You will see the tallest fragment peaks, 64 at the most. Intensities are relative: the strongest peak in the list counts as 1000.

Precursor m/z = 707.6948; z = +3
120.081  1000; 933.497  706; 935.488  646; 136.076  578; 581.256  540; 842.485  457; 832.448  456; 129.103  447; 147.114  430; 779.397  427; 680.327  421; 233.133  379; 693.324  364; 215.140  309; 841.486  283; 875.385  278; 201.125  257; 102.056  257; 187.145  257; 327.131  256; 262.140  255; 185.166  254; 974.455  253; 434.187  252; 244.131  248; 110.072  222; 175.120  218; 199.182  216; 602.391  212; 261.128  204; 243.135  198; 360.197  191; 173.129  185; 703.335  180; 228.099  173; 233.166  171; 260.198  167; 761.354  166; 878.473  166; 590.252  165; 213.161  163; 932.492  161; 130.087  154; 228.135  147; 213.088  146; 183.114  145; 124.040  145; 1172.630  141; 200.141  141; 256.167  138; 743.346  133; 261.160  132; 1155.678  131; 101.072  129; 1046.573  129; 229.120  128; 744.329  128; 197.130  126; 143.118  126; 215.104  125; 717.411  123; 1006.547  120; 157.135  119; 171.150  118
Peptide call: M(+15.99)LVDDIGDVTITN(+0.98)DGATILK
How sure: firm
PTMs: oxidation on M1 and deamidation on N13; Molecular formula: C90H153N21O35S; Explained intensity: 30%; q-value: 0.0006; Protein match: T-complex protein 1 subunit alpha (TCP1, P17987); Protein's organism: Homo sapiens; Stretches of unproven order: M1-L2, G7-D8, G15-T17
Fragment matches: y1 (147.114), y2 (260.198), y3++ (187.145), y6 (602.391), y7 (717.411), y8 (832.448), y9 (933.497), y10 (1046.573), b2 (261.128), b3 (360.197), b5 (590.252), b6 (703.335), b8 (875.385), b9 (974.455), y1-H2O (129.103), y1-NH3 (130.087), b2-CH4SO (197.130), a2 (233.133)

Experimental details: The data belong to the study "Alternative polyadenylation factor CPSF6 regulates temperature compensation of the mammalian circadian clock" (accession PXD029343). Sampled organism(s): Homo sapiens. Experimental condition: strain: U-2 OS; material: cells. The peptides result from digestion with trypsin. For these measurements the instrument was Q Exactive HF and fragmentation was done by HCD.